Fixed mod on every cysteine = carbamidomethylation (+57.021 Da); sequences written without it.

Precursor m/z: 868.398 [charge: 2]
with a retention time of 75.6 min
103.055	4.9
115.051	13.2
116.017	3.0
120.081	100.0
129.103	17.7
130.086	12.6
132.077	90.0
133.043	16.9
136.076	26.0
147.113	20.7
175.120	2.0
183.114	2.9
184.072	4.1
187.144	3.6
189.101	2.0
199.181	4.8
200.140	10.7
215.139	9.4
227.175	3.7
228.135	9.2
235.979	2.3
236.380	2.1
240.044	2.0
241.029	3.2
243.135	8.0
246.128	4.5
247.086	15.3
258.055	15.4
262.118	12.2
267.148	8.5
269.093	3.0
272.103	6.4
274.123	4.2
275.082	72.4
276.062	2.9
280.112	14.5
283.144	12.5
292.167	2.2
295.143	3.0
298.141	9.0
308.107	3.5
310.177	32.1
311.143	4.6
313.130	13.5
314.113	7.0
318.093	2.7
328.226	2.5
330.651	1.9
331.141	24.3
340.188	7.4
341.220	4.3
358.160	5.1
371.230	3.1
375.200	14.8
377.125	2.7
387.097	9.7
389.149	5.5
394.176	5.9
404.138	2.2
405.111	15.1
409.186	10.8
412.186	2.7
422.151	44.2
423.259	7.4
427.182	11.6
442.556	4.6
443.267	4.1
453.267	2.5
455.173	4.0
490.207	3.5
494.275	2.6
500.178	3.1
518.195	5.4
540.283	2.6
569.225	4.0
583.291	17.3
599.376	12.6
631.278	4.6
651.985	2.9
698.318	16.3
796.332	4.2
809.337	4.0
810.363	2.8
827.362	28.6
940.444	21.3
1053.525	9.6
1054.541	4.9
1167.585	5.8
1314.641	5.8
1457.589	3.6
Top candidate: NCFFNLIEDCLYK
Estimated confidence: 0.99
Theoretical neutral mass: 1734.7746 Da; Source protein: FAD binding domain in molybdopterin dehydrogenase (FUT82_16250, A0A0B7H284); Residues: 266-278; Measured neutral mass: 1734.781 Da; Residues whose order the peaks leave open: N1-C2
Peak labels: 120.081 [F immonium], 129.103 [y1-H2O+], 130.086 [y1-NH3+], 133.043 [C(cam) immonium], 136.076 [Y immonium], 147.113 [y1+], 199.181 [int LI-CO], 200.140 [int NL-CO], 215.139 [int IE-CO], 227.175 [int LI], 228.135 [int NL], 243.135 [int IE], 246.128 [int CL-CO], 247.086 [a2+], 258.055 [b2-NH3+], 262.118 [int FN], 267.148 [int FF-CO], 274.123 [int CL], 275.082 [b2+], 280.112 [int CF-CO], 292.167 [y2-H2O+], 295.143 [int FF], 308.107 [int CF], 310.177 [y2+], 341.220 [int NLI], 358.160 [int IED], 375.200 [int FNL], 387.097 [int EDC-H2O], 389.149 [int DCL], 404.138 [b3-H2O+], 405.111 [int EDC], 409.186 [int FFN], 422.151 [b3+], 423.259 [y3+], 455.173 [int CFF], 518.195 [int IEDC], 569.225 [b4+], 583.291 [y4+], 698.318 [y5+], 827.362 [y6+], 940.444 [y7+], 1053.525 [y8+], 1167.585 [y9+], 1314.641 [y10+]

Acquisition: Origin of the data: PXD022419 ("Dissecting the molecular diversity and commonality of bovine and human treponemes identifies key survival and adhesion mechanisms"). Sample conditions: material: cell pellet. Proteins were digested with trypsin. What were the spectra measured on? Q Exactive.